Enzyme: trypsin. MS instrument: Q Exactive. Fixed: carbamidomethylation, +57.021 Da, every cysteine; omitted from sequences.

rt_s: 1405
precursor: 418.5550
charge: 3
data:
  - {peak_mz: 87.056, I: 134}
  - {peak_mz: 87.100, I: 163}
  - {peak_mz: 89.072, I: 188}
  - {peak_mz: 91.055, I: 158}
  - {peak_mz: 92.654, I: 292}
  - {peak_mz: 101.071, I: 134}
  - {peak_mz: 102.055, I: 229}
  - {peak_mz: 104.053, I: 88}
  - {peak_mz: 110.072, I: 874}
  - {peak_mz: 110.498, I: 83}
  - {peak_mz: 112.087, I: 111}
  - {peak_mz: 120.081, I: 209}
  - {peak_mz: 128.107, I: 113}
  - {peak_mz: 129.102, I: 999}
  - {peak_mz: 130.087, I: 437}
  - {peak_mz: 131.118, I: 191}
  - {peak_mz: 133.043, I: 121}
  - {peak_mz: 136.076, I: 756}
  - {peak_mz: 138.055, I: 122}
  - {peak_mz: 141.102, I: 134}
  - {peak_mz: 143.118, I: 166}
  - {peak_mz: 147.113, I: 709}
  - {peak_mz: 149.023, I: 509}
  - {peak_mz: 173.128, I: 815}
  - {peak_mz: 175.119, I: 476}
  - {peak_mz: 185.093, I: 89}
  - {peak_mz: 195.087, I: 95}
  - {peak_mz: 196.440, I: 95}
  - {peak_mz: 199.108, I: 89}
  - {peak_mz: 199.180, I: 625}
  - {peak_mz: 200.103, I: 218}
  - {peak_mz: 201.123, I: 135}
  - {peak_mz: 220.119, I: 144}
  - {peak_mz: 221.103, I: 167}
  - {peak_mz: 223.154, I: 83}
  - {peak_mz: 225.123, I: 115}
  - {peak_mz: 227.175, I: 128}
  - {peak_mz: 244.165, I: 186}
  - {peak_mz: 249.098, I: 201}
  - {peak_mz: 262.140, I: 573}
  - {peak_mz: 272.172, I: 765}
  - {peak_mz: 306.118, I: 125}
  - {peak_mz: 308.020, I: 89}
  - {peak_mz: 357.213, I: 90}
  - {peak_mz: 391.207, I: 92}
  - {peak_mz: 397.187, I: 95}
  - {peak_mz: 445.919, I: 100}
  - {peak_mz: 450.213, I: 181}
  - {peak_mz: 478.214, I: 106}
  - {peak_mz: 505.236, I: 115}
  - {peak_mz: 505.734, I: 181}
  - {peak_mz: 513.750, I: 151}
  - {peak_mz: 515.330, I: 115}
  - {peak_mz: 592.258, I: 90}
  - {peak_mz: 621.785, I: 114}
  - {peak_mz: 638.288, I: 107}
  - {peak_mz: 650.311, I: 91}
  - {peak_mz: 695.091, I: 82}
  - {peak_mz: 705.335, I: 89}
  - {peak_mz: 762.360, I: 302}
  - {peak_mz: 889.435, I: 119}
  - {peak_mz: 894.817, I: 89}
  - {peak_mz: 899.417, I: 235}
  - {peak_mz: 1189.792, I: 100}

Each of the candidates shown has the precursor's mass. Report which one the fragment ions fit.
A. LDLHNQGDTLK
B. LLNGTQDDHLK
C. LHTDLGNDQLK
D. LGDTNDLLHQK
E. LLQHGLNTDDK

Final answer: E, LLQHGLNTDDK. Matched ions (b and y): 1 for A, 2 for B, 1 for C, 1 for D and 9 for E.

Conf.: very high
Explained peaks: 147.11 = y1 +K; 262.14 = y2 +D; 478.21 = y4 +TD; 592.26 = y5 +N; 705.34 = y6 +L; 762.36 = y7 +G; 899.42 = y8 +H; 450.21 = y8 2+; 227.18 = b2 +LL; 129.10 = y1-H2O; 130.09 = y1-NH3; 505.24 = y9-H2O 2+; 505.73 = y9-NH3 2+; 199.18 = a2; 87.06 = imm(N); 101.07 = imm(Q); 110.07 = imm(H)